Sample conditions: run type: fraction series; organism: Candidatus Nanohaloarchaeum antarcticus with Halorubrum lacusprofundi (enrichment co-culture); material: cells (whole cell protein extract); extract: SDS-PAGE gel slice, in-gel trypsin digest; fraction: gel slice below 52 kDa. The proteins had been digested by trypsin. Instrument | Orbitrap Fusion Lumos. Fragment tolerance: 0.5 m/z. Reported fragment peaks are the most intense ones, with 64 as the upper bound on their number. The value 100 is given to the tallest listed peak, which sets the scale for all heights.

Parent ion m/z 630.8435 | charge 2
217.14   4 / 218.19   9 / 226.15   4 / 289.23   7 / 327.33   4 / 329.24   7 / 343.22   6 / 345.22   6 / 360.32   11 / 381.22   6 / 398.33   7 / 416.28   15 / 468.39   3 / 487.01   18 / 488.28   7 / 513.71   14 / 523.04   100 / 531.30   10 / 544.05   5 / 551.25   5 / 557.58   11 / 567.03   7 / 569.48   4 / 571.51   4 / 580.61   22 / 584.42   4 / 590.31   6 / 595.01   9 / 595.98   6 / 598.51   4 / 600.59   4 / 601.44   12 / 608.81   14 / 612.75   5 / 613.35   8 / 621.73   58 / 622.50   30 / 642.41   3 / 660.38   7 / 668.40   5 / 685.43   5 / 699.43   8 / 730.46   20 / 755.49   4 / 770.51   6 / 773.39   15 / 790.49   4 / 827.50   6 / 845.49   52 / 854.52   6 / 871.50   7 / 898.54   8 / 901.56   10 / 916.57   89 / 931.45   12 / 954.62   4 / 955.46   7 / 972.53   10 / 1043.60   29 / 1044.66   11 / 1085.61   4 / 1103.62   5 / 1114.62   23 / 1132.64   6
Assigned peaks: 218.19 [y2 +AK]; 289.23 [y3 +A]; 360.32 [y4 +A]; 488.28 [y5 +K]; 601.44 [y6 +L]; 730.46 [y7 +E]; 845.49 [y8 +D]; 916.57 [y9 +A]; 1044.66 [y10 +K]; 523.04 [y10^2]; 580.61 [y11^2 +D]; 217.14 [b2 +TD]; 345.22 [b3 +K]; 416.28 [b4 +A]; 531.30 [b5 +D]; 660.38 [b6 +E]; 773.39 [b7 +L]; 901.56 [b8 +K]; 972.53 [b9 +A]; 487.01 [b9^2]; 1043.60 [b10 +A]; 1114.62 [b11 +A]; 343.22 [y4-17]; 584.42 [y6-17]; 827.50 [y8-18]; 898.54 [y9-18]; 327.33 [b3-18]; 398.33 [b4-18]; 642.41 [b6-18]; 755.49 [b7-18]; 954.62 [b9-18]; 955.46 [b9-17]; 621.73 [precursor-18^2]
Leading candidate: TDKADELKAAAK (prob. 99%)
Modified residues: none
Molecular formula: C53H93N15O20
Theoretical neutral mass: 1259.6721 Da
Precursor error: +0.3 ppm
Backbone bonds with an ion: 11 of 11
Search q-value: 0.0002
Residues the ladder does not order: none